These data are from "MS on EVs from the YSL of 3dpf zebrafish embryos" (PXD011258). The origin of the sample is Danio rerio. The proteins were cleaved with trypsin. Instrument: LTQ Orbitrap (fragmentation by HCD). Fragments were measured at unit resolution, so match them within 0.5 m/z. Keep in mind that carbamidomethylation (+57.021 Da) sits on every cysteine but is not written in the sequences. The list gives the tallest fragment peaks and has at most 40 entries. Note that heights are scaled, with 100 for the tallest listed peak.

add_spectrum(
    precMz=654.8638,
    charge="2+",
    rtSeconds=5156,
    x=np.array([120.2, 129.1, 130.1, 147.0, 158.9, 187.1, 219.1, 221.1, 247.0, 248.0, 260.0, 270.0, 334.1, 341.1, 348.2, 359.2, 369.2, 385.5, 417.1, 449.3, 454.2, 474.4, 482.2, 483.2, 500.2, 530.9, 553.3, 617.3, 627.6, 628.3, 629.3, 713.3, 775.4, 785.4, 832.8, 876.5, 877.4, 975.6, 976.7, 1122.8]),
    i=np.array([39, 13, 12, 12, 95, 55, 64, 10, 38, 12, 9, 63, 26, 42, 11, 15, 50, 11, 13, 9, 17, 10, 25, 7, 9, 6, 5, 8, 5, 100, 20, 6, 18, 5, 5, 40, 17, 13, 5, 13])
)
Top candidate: SVFVTFPGDVIK - 0.99
Modified residues: none
Monoisotopic mass: 1307.7125 Da
Matched intensity: 43%
Backbone bonds with an ion: 9 of 11
Source protein: Matrix metalloproteinase-9 (mmp9, Q7T317)
Protein positions: 25-36
Observed mass: 1307.713 Da
Order taken from the database: S1-V2, P7-G8
Annotated peaks:
| m/z | ion |
|---|---|
| 120.2 | imm F |
| 129.1 | y1-H2O |
| 147.0 | y1 |
| 187.1 | b2 |
| 260.0 | y2 |
| 334.1 | b3 |
| 359.2 | y3 |
| 474.4 | y4 |
| 628.3 | y6 |
| 629.3 | y6 isotope |
| 775.4 | y7 |
| 876.5 | y8 |
| 877.4 | y8 isotope |
| 975.6 | y9 |
| 976.7 | y9 isotope |
| 1122.8 | y10 |